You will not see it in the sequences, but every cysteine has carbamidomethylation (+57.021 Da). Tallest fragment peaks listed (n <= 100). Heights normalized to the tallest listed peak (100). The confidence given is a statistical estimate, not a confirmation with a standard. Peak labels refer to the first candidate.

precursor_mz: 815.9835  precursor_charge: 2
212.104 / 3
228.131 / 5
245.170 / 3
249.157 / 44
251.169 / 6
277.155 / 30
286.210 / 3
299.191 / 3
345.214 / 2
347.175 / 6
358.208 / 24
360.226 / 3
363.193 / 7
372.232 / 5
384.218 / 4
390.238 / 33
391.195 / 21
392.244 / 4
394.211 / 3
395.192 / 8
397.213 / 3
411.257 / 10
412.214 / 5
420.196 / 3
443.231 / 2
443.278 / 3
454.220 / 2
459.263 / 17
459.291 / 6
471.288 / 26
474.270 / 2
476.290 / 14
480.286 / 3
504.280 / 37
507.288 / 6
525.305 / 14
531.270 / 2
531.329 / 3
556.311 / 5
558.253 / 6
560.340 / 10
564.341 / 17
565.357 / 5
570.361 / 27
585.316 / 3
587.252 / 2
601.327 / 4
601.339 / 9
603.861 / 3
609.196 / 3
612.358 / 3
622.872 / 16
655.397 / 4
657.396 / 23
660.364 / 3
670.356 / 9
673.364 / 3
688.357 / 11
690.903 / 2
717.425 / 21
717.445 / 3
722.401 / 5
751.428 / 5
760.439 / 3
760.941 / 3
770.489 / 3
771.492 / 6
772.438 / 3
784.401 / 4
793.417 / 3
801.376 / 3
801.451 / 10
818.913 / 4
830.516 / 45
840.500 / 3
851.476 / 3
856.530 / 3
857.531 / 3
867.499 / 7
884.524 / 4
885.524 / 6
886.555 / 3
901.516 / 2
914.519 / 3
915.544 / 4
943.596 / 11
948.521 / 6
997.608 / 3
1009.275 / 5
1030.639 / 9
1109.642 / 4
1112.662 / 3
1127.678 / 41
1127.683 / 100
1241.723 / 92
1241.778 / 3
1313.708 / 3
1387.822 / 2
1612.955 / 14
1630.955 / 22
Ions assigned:
mz,ion
212.104,internal NP
249.157,a2
277.155,b2
358.208,y3
360.226,internal LFV
372.232,b3-18
390.238,b3
391.195,internal YIN
411.257,internal PSLL
471.288,y4
474.270,internal FVIN
476.290,a4
504.280,b4
564.341,y10^2+
570.361,y5
601.339,b5
612.358,y11-18^2+
657.396,internal PSLLFV
670.356,b6-18
688.357,b6
717.425,y6
801.451,b7
830.516,y7
914.519,b8
943.596,y8
1030.639,y9
1127.683,y10
1241.723,y11
1387.822,b12
1630.955,p
Best candidate: LYINPSLLFVINPK
Chance of being right: 99%
Alternative assignments: none found
Matched intensity: 65%
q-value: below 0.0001
Species: Flavobacterium johnsoniae
Measured neutral mass: 1629.952 Da

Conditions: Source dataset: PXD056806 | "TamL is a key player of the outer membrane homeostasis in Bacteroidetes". Sampled organism(s): Flavobacterium johnsoniae. Sample conditions: medium: CYE medium. Peptides were produced with trypsin as the protease. The instrument used was timsTOF Pro.